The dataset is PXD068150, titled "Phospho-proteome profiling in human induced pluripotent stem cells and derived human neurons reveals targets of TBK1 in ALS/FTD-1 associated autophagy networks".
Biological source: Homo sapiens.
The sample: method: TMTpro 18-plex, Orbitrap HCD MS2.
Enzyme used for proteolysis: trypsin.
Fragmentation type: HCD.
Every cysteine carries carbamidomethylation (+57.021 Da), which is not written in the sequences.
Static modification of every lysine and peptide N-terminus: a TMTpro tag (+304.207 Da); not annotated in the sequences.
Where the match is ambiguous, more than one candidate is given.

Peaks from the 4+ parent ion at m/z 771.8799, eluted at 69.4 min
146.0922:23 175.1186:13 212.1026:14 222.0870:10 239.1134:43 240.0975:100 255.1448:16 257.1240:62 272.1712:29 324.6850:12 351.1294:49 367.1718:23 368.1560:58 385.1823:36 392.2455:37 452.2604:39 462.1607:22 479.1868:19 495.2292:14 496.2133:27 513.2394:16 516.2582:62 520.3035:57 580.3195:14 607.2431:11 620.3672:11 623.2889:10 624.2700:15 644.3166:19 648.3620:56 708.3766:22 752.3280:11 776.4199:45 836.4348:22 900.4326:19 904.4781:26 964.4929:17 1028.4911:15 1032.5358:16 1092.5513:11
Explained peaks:
175.1186 → y1 +R
272.1712 → y2 +P
516.2582 → y4 +PM[Oxidation]
644.3166 → y5 +Q
900.4326 → y7 +QQ
1028.4911 → y8 +Q
392.2455 → b1 +S
520.3035 → b2 +Q
648.3620 → b3 +Q
776.4199 → b4 +Q
904.4781 → b5 +Q
1032.5358 → b6 +Q
255.1448 → y2-NH3
452.2604 → y4-CH4SO
580.3195 → y5-CH4SO
708.3766 → y6-CH4SO
836.4348 → y7-CH4SO
964.4929 → y8-CH4SO
1092.5513 → y9-CH4SO
620.3672 → a3
385.1823 → QQQ internal
513.2394 → QQQQ internal
First choice: SQQQQQQQQQQQQQQQQQPM[Oxidation]PR, probability 99%
PTMs: oxidation on M20; Formula: C117[13C]7H203N43[15N]2O45S; Calculated monoisotopic mass: 3083.4876 Da; Matched intensity: 53%; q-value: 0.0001; Observed mass: 3083.490 Da; Order not shown by the fragments: P19-M20